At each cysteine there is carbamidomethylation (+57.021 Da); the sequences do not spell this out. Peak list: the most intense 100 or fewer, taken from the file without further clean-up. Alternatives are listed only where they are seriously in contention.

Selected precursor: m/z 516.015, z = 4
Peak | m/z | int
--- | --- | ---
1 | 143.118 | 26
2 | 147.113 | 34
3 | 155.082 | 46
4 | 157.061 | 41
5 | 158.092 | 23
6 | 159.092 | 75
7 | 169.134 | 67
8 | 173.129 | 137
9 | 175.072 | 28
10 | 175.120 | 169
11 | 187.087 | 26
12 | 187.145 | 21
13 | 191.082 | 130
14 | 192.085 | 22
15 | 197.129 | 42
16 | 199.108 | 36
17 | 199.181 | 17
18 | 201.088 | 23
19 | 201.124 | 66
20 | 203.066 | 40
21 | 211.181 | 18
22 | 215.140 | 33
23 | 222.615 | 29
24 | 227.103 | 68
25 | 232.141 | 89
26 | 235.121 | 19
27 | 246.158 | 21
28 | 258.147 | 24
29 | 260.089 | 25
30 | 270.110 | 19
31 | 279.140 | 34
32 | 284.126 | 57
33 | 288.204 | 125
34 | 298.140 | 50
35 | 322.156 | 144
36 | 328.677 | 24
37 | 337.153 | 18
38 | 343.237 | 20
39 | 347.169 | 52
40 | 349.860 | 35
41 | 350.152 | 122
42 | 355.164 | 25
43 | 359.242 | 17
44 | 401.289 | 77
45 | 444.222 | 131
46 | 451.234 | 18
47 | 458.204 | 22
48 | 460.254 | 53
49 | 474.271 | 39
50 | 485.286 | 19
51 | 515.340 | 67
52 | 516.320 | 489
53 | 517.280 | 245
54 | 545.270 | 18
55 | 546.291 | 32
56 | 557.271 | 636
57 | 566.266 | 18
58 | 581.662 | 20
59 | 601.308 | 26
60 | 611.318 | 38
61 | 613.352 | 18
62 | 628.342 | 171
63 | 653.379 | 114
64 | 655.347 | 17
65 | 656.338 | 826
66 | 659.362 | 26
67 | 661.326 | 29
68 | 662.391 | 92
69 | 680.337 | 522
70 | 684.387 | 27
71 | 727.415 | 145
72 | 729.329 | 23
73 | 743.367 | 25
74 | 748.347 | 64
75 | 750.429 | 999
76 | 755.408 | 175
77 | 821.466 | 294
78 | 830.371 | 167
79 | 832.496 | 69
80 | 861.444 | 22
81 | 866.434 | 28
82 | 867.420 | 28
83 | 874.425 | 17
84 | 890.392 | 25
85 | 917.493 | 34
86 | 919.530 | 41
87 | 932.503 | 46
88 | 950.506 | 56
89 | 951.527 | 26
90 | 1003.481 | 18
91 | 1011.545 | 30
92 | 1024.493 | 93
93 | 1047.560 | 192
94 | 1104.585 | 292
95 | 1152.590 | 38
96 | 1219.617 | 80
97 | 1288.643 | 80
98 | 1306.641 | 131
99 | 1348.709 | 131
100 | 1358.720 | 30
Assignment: VERGDVVSDGPEAPHDILR [99%]
PTMs: none | Formula: C87H141N27O31 | Monoisotopic mass: 2060.0287 Da | Bond coverage: 13 of 18 | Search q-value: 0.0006 | Protein match: DNA-directed RNA polymerase subunit beta' (rpoC, A0A7H8UAG5) | Position in protein: 1204-1222 | Residues the ladder does not order: V1-D5, H15-D16
Fragment ions: 155.082 -> internal GP | 158.092 -> y1-NH3 | 175.072 -> internal SD-CO | 175.120 -> y1 | 199.108 -> internal PE-CO | 201.088 -> internal EA | 201.124 -> a2 | 203.066 -> internal SD | 227.103 -> internal PE | 235.121 -> internal PH | 260.089 -> internal SDG | 270.110 -> internal DGP | 279.140 -> b5++ | 284.126 -> internal GPE | 288.204 -> y2 | 298.140 -> internal PEA | 328.677 -> b6++ | 349.860 -> y9+++ | 355.164 -> internal GPEA | 401.289 -> y3 | 458.204 -> internal ERGD | 557.271 -> b5 | 601.308 -> y11-H2O++ | 628.342 -> a6 | 653.379 -> y5 | 656.338 -> b6 | 727.415 -> a7 | 750.429 -> y6 | 755.408 -> b7 | 821.466 -> y7 | 932.503 -> y8-H2O | 950.506 -> y8 | 1047.560 -> y9 | 1104.585 -> y10 | 1219.617 -> y11 | 1288.643 -> y12-H2O | 1306.641 -> y12

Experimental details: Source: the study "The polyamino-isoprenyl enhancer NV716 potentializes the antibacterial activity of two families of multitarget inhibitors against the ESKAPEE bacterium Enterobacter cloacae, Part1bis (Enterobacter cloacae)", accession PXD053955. Organism of origin: Enterobacter cloacae. Sample details: strain: ATCC 23355; material: cell lysate; extract: streptavidin enrichment of click-labelled proteins. Protein digestion was performed with trypsin. Instrument of acquisition: Q Exactive Plus. Multiply charged fragments may be listed at their singly charged m/z, since the data were charge-deconvoluted.